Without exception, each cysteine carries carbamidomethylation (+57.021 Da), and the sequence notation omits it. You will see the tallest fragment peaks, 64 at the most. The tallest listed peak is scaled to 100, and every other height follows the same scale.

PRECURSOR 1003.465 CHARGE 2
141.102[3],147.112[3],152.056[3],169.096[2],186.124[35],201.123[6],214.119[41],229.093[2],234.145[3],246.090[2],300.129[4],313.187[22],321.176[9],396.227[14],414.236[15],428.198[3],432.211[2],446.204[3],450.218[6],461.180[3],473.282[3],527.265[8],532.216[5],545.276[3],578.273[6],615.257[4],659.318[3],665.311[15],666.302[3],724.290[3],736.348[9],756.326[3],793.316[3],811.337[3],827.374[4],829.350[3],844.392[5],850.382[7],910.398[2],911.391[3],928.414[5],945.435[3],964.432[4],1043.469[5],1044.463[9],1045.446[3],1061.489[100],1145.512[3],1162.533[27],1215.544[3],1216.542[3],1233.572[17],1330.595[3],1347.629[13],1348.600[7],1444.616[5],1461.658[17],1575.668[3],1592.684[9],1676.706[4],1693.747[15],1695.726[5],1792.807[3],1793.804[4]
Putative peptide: NVVTMNNATPNNASQESSK
Chance of being right: 99%
Modifications: none
Formula: C79H132N26O33S
Explained intensity: 90%
Observed mass: 2004.915 Da
Marked peaks:
ion	m/z
y1	147.11
y2	234.15
y3	321.18
y4	450.22
y5	578.27
y6	665.31
y7	736.35
y8	850.38
y9	964.43
y10	1061.49
y11	1162.53
y12	1233.57
y13	1347.63
y14	1461.66
y15	1592.68
y16	1693.75
y17	1792.81
b2	214.12
b3	313.19
b4	414.24
b5	545.28
b6	659.32
b8	844.39
b9	945.44
y4-H2O	432.21
y10-H2O	1043.47
y10-NH3	1044.46
y11-NH3	1145.51
y12-H2O	1215.54
y12-NH3	1216.54
y13-NH3	1330.60
y14-NH3	1444.62
y15-NH3	1575.67
y16-NH3	1676.71
b4-H2O	396.23
b5-H2O	527.27
b7-NH3	756.33
b8-NH3	827.37
b9-NH3	928.41
a2	186.12
int. VT	201.12
int. NN	229.09
int. MN	246.09
int. NNA	300.13
int. VTMN	446.20
int. TMNN	461.18
y17 iso1	1793.80

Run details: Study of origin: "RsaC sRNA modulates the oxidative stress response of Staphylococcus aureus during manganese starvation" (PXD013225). Species: Staphylococcus aureus. Cytoplasmic protein extracts from cells grown 6 h, trypsin digestion, label-free spectral count nanoLC-MS/MS (TripleTOF 5600 or Q Exactive), in triplicate. Experimental condition: material: cytoplasmic proteins; method: label-free nanoLC-MS/MS. Enzyme: trypsin.